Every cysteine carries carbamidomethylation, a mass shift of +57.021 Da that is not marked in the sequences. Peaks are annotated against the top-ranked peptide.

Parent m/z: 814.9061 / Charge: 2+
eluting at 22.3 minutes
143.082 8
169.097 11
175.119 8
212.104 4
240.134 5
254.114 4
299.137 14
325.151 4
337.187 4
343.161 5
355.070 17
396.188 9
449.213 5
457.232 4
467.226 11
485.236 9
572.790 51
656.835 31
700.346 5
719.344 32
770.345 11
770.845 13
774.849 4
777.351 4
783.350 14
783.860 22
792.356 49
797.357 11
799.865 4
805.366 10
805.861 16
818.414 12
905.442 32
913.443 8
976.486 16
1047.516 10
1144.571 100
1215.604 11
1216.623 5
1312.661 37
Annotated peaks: {"y(1)+ +R": 175.119, "y(8)+": 719.344, "y(9)+ +V": 818.414, "y(10)+ +S": 905.442, "y(11)+ +A": 976.486, "y(12)+ +A": 1047.516, "y(13)+ +P": 1144.571, "y(13)++": 572.790, "y(14)+ +A": 1215.604, "y(15)+ +P": 1312.661, "y(15)++": 656.835, "y(16)++ +S": 700.346, "b(2)+ +AA": 143.082, "b(6)+": 485.236, "b(3)-H2O+": 212.104, "b(4)-H2O+": 299.137, "b(5)-H2O+": 396.188, "b(6)-H2O+": 467.226, "int(PA)": 169.097, "int(APA)": 240.134, "int(PAPA)": 337.187, "int(ASSP)": 343.161}
Shortlist:
  AASSPAPAASVGSSQGGAR - 0.99
Molecular formula: C65H109N23O26; Monoisotopic mass: 1627.7914 Da; Share of listed intensity explained: 67%; Bonds covered: 11 of 18; Protein's organism: Homo sapiens; Order not shown by the fragments: G12-A18

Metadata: The sample comes from Homo sapiens. Peptide fragmentation: HCD.